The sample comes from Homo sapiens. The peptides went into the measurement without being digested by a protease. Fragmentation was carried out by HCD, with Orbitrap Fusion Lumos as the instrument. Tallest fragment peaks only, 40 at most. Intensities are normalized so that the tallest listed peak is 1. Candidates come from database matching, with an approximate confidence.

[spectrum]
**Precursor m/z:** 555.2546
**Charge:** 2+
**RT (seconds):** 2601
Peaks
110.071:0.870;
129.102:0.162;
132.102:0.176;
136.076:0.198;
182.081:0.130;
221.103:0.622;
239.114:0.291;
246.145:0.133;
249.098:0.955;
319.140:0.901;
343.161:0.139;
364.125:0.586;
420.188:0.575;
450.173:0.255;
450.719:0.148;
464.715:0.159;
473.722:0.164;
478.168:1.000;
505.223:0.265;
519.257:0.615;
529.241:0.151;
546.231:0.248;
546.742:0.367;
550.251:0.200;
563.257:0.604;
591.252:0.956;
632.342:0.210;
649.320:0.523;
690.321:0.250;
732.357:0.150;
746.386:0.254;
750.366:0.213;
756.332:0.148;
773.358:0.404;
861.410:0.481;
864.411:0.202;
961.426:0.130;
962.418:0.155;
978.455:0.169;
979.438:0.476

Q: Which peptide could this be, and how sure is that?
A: {"(pyro)-QHDNIVTHY": 0.99}

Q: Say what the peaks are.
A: Imm-H at 110.071 | Imm-Y at 136.076 | y1 at 182.081 | a2 at 221.103 | internal TH at 239.114 | b2 at 249.098 | y2 at 319.140 | internal DNI at 343.161 | b3 at 364.125 | y3 at 420.188 | a4 at 450.173 | b8(2+) at 464.715 | b4 at 478.168 | y4 at 519.257 | precursor-NH3(2+) at 546.742 | a5 at 563.257 | b5 at 591.252 | y5 at 632.342 | b6 at 690.321 | y6 at 746.386 | b7-H2O at 773.358 | y7 at 861.410

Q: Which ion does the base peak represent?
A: The annotation at m/z 478.168 is b4, which stands for the first 4 residues (QHDN), charge 1+.

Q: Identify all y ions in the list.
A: y1, y2, y3, y4, y5, y6 and y7.

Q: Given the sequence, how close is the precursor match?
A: Calc. m/z 555.2542, error +0.8 ppm.